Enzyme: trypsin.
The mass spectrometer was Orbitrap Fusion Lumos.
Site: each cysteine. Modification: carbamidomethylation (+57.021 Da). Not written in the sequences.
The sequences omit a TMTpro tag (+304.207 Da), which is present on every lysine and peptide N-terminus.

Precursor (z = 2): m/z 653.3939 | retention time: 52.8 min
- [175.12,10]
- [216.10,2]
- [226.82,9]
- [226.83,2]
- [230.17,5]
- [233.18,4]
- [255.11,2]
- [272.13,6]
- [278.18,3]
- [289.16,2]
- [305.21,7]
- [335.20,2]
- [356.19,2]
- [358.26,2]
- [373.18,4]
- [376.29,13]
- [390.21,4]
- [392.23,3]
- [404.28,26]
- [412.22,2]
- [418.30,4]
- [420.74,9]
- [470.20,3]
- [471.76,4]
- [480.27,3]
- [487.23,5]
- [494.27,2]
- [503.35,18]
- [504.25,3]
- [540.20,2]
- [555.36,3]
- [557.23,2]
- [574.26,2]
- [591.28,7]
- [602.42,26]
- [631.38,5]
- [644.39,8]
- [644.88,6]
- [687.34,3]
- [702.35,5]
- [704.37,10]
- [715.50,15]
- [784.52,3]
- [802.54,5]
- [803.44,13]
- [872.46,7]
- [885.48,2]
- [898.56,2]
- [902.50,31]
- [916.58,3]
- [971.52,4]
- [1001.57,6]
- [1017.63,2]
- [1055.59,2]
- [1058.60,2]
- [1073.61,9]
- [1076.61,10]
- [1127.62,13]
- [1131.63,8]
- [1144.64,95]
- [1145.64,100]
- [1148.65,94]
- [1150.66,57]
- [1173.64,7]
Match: VVVLSNTNR
Assignment confidence: 99%
Also possible: none close
Modifications: only the fixed ones
Chemical formula: C50[13C]7H101N15[15N]2O17
Monoisotopic mass: 1304.7737 Da
Precursor error: -0.3 ppm
Explained intensity: 32%
Backbone bonds with an ion: 8 of 8
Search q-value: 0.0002
Order not shown by the fragments: none
Ions assigned: 175.12 y1, 272.13 y2-NH3, 289.16 y2, 305.21 tag ion, 373.18 y3-NH3, 376.29 a1, 390.21 y3, 404.28 b1, 487.23 y4-NH3, 503.35 b2, 504.25 y4, 574.26 y5-NH3, 591.28 y5, 602.42 b3, 644.39 p-H2O(2+), 644.88 p-NH3(2+), 687.34 y6-NH3, 704.37 y6, 715.50 b4, 784.52 b5-H2O, 802.54 b5, 803.44 y7, 885.48 y8-NH3, 898.56 b6-H2O, 902.50 y8, 916.58 b6, 1017.63 b7